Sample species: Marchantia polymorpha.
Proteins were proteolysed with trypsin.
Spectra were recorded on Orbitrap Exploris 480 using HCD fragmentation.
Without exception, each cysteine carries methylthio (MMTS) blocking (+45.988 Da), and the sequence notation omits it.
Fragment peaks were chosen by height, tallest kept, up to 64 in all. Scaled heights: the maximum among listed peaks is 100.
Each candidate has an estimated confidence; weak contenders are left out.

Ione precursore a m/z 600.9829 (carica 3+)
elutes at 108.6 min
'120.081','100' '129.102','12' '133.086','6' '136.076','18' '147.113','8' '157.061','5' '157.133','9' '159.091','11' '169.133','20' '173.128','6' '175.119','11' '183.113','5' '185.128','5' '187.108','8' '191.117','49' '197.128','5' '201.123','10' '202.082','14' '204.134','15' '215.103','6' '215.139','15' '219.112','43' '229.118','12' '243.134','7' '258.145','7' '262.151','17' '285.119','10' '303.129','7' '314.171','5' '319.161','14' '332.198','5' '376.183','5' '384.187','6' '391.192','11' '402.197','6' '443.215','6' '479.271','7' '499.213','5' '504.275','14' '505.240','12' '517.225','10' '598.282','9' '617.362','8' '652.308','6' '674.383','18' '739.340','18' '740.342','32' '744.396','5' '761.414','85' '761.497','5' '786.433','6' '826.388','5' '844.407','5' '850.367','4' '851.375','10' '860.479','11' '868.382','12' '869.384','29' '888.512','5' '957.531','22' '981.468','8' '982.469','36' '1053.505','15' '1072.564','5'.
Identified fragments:
y1 +R 175.119
y2 +S 262.151
y3 +E 391.192
y4 +L 504.275
y5 +L 617.362
y6 +G 674.383
y7 +S 761.414
y8 +V 860.479
y9 +P 957.531
y9 2+ 479.271
y10 +D 1072.564
b2 +SN 202.082
b3 +T 303.129
b4 +V 402.197
b5 +D 517.225
b8 +VID 844.407
b3-H2O 285.119
b4-H2O 384.187
b5-H2O 499.213
b6-H2O 598.282
b8-H2O 826.388
internal-SGL 258.145
internal-VDV 314.171
internal-DVID 443.215
ID: SNTVDVIDPVSGLLESR
Probability: 99%
Alternatives: none found
Mods: none
Molecular formula: C76H129N21O29
Calculated mass: 1799.9265 Da
Precursor error: +0.2 ppm
Intensity explained: 33%
Bond coverage: 14 of 16
Species: Marchantia polymorpha
Neutral mass: 1799.927 Da
Probable second peptide in the scan: FALESFWDGK [z=2] - y1 147.113, y2 204.134, b2 219.112, y3 319.161, b3 332.198, y4 505.240, y5 652.308, y6 739.340, y7 868.382, y8 981.468